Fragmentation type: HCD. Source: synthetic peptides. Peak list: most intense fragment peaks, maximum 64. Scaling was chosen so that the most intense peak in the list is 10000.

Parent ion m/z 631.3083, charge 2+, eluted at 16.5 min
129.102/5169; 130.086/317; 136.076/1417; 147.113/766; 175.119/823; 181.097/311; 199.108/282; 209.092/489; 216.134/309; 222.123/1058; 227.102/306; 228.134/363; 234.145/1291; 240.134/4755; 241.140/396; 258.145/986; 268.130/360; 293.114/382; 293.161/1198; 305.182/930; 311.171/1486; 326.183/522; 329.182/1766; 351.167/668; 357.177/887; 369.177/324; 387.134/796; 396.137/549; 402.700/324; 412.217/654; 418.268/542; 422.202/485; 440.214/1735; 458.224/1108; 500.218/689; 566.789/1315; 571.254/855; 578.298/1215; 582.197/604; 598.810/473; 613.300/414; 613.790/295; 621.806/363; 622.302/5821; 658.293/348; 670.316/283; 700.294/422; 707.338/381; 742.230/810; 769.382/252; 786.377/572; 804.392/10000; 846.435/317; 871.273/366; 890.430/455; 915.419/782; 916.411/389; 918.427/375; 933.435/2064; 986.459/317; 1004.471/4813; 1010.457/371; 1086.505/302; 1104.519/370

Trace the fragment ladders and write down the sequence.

A neutral mass of 1260.602 Da follows from the precursor at m/z 631.3083 with charge 2+.

y ladder from the C-terminus, baseline water + proton = 19.018:
y1 147.113: +128.095 = K
y2 234.145: +87.032 = S
y3 305.182: +71.037 = A
y4 418.268: +113.086 = L/I
y5 578.298: +160.030 = C(+57.02)
y6 707.338: +129.040 = E
y7 804.392: +97.054 = P
y8 933.435: +129.043 = E
y9 1004.471: +71.036 = A
Last y ion to whole peptide (MH+): 257.14 = a gap consistent with E + K, or R + T

Reading the b ions from the N-terminus, with a proton (1.007) as the start:
b2 258.145: +257.138 = a gap consistent with E + K, or R + T
b3 329.182: +71.037 = A
b4 458.224: +129.042 = E

These steps get as far as (257.138 Da)AEPEC(cam)LASK, leaving the gaps open. Each L may be isoleucine.

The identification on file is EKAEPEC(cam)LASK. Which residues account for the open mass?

EK weighs 257.138, for the gap of 257.138.
Its calculated mass is 1260.602 Da, and the precursor gives 1260.602.

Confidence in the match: high
Matched peaks:
129.102 y1-H2O
130.086 y1-NH3
147.113 y1
199.108 EP-CO internal
209.092 EP-H2O internal
216.134 y2-H2O
227.102 EP internal
234.145 y2
240.134 b2-H2O
241.140 b2-H2O M+1
258.145 b2
305.182 y3
311.171 b3-H2O
329.182 b3
387.134 PEC(cam) internal
402.700 y7++
418.268 y4
440.214 b4-H2O
458.224 b4
500.218 PEC(cam)L internal
566.789 y10++
571.254 PEC(cam)LA internal
578.298 y5
622.302 parent-H2O++
707.338 y6
786.377 y7-H2O
804.392 y7
915.419 y8-H2O
916.411 y8-NH3
933.435 y8
986.459 y9-H2O
1004.471 y9
1010.457 b9-H2O